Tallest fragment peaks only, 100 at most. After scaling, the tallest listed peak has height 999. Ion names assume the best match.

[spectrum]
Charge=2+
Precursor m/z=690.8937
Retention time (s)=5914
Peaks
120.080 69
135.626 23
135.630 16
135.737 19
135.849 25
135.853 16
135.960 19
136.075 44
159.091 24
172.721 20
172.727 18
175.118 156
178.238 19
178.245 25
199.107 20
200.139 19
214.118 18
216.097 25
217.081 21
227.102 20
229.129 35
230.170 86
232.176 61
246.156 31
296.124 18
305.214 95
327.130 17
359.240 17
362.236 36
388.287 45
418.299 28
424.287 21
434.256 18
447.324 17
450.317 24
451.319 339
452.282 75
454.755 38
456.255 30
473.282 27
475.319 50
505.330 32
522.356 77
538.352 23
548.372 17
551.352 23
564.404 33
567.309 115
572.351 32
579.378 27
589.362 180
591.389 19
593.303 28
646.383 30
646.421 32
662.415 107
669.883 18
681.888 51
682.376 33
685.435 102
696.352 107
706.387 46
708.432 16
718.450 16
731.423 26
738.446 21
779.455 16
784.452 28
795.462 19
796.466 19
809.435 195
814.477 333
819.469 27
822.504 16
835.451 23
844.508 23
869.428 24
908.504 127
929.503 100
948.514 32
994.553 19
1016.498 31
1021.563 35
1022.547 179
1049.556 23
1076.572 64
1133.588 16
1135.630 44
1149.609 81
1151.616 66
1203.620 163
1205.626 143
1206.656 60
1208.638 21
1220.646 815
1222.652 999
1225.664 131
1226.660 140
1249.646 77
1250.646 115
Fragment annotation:
mz,ion
120.08,imm(F)
175.12,y1
229.13,y2-NH3
246.16,y2
305.21,whole tag
359.24,y3
424.29,a1
452.28,b1
456.26,y4-NH3
473.28,y4
567.31,b2
572.35,y5
681.89,precursor-H2O^2+
682.38,precursor-NH3^2+
685.44,y6
696.35,b3
796.47,y7-H2O
809.44,b4
814.48,y7
908.50,b5
929.50,y8
994.55,a6
1022.55,b6
1135.63,b7
Peptide: [+304.2071]-FDEIVNIAR
Chance of being right: 0.99
Elemental formula: C56[13C]7H102N14[15N]2O18; Explained intensity: 28%; Source protein: Large ribosomal subunit protein uL11 (RPL12, P30050); Protein positions: 106-114; Termini: one end was not made by the enzyme; Order taken from the database: none

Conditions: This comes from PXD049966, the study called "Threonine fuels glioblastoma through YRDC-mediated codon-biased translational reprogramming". Species sampled: Homo sapiens. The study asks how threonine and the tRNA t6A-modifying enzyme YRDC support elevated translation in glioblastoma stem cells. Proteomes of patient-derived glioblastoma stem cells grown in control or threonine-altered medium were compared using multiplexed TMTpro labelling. Experimental condition: strain: GSC456; material: glioblastoma stem cells; health: glioblastoma; fraction: 04. The protease here was trypsin. Instrument = Orbitrap Fusion Lumos; fragmentation = HCD.